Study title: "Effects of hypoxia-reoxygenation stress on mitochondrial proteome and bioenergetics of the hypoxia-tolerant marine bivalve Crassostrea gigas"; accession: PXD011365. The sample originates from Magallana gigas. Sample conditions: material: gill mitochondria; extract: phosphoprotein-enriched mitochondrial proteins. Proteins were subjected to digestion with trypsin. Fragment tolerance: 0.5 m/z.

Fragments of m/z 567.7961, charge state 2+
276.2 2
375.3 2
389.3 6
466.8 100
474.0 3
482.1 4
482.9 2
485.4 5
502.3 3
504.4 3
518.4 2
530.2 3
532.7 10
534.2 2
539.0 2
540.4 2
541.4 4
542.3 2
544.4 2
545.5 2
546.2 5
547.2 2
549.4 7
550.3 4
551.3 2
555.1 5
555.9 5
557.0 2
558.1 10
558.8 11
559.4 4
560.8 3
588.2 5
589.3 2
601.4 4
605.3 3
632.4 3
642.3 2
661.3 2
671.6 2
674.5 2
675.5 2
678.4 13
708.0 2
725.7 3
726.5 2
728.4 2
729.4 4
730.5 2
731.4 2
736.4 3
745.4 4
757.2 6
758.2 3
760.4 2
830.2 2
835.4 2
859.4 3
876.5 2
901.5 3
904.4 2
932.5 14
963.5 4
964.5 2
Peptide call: AMPVMMVVTR (99%)
Precursor error: +1.5 ppm; Share of listed intensity explained: 48%; Bonds covered: 6 of 9; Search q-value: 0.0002
Marked peaks:
466.8 y8^2+
530.2 b5
532.7 y9^2+
558.8 prec-H2O^2+
588.2 y5-NH3
589.3 y5-NH3 13C
605.3 y5
736.4 y6
835.4 y7
859.4 b8
932.5 y8